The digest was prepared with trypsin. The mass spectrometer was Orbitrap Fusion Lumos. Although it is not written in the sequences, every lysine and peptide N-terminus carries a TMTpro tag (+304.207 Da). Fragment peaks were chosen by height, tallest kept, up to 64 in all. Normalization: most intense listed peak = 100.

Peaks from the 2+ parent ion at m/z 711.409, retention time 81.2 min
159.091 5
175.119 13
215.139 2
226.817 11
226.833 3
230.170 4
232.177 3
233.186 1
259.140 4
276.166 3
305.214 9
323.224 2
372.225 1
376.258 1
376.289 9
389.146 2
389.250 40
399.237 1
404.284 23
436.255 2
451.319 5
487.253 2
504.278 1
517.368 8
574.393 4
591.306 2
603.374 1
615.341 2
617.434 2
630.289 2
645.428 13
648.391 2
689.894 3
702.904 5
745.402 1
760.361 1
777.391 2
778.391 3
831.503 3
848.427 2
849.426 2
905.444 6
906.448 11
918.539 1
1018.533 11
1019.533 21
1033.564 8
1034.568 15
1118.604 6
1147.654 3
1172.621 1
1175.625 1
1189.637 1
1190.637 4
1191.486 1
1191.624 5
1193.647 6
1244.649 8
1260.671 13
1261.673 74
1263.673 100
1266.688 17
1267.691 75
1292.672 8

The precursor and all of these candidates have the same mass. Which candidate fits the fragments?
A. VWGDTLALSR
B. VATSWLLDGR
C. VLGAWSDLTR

Choice C, VLGAWSDLTR. Match counts for b and y ions: 3 for A, 3 for B and 16 for C.

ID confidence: 99%
Peak labels:
m/z 159.091: imm W
m/z 175.119: y1
m/z 259.140: y2-NH3
m/z 276.166: y2
m/z 305.214: cleaved tag
m/z 372.225: y3-NH3
m/z 376.289: a1
m/z 389.146: internal WSD
m/z 389.250: y3
m/z 404.284: b1
m/z 487.253: y4-NH3
m/z 504.278: y4
m/z 517.368: b2
m/z 574.393: b3
m/z 591.306: y5
m/z 617.434: a4
m/z 645.428: b4
m/z 702.904: prec-NH3^2
m/z 760.361: y6-NH3
m/z 777.391: y6
m/z 831.503: b5
m/z 848.427: y7
m/z 905.444: y8
m/z 918.539: b6
m/z 1018.533: y9
m/z 1033.564: b7